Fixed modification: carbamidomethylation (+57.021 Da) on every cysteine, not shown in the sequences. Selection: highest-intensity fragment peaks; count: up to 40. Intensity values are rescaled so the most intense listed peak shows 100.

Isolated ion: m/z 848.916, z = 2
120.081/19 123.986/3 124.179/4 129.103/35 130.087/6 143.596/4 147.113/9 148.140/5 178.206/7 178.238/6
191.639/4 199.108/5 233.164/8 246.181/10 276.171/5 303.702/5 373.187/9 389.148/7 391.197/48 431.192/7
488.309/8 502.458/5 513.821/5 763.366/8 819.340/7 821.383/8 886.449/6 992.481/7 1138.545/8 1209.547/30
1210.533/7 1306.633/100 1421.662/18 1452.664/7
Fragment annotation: immonium F (120.08), y1-H2O (129.10), y1-NH3 (130.09), y1 (147.11), y2 (246.18), b2 (276.17), b3-H2O (373.19), int. DIC (389.15), b3 (391.20), int. FDPA (431.19), y4 (488.31), y6 (763.37), b7 (821.38), y9 (1138.55), y11 (1306.63), y12 (1421.66)
Best hit: KFDPAFDICDLEVK
Est. probability: 0.99
Next best: none found
PTMs: only the fixed ones
Calculated mass: 1695.8178 Da
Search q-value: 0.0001
Residues whose order the peaks leave open: K1-F2, P4-A5, F6-D7, C9-D10, L11-E12

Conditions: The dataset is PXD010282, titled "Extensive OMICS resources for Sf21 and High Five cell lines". Species listed for the study: Spodoptera frugiperda and Trichoplusia ni. Sample details: strain: High Five; material: cells; extract: tryptic peptides, high pH reversed-phase prefractionated; method: MaxQuant Andromeda peak list, HCD FTMS. The protease here was trypsin. Multiply charged fragments may be listed at their singly charged m/z, since the data were charge-deconvoluted.